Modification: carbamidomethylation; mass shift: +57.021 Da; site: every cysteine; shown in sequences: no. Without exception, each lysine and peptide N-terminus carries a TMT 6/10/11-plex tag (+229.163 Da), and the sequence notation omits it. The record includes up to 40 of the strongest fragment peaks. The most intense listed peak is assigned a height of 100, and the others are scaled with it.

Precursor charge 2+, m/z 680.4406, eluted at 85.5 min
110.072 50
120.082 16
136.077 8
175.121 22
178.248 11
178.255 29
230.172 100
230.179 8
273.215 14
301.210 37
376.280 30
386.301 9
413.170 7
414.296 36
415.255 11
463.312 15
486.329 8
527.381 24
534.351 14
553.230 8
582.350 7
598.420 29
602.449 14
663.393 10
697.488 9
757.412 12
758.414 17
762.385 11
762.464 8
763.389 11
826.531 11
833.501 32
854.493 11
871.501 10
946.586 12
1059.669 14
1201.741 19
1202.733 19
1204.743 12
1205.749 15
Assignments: 376.280 y1+ | 463.312 y2+ | 534.351 y3+ | 663.393 y4+ | 762.464 y5+ | 833.501 y6+ | 946.586 y7+ | 1059.669 y8+ | 301.210 b1+ | 414.296 b2+ | 527.381 b3+ | 598.420 b4+ | 697.488 b5+ | 826.531 b6+ | 273.215 a1+ | 386.301 a2+ | 230.172 intact tag
Top candidate: ALIAVEASK [0.99]
PTMs: only the fixed ones
Formula: C56[13C]8H112N12[15N]2O17
Precursor mass error: +9.4 ppm
Matched intensity: 54%
Protein match: Periplasmic solute binding protein (Dhaf_0042, B8FY06)
Protein positions: 116-124
Species: Desulfitobacterium hafniense
Neutral mass: 1358.867 Da
Order not fixed by the main ion series: none

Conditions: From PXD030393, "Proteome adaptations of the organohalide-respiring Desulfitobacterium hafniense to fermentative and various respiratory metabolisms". The sample material stems from Desulfitobacterium hafniense DCB-2. Experimental condition: strain: DCB-2; material: cells; extract: OFF-Gel peptide fraction; fraction: 05. The proteins underwent trypsin digestion. MS instrument: Orbitrap Fusion Lumos | fragmentation: HCD.